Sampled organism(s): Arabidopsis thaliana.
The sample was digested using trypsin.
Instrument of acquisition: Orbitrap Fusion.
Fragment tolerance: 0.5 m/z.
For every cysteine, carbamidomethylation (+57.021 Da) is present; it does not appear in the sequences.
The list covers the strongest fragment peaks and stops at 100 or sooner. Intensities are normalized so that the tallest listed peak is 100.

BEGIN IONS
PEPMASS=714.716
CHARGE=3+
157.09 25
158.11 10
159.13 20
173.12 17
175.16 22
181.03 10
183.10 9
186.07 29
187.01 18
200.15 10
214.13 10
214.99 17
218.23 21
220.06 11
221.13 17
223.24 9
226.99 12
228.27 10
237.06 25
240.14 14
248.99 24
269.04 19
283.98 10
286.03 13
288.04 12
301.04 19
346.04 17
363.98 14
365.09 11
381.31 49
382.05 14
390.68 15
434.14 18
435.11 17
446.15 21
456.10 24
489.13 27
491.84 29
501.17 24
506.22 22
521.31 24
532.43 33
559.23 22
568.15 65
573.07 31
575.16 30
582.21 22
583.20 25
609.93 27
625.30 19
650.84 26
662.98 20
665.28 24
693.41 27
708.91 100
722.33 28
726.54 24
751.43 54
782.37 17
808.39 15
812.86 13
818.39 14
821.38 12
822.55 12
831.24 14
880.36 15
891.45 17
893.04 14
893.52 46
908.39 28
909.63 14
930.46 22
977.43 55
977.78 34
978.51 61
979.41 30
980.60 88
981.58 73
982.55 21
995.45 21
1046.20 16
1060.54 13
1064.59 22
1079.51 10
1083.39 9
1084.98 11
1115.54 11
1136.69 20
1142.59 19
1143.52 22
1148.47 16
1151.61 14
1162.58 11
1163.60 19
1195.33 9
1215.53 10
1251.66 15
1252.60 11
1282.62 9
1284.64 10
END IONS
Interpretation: not identified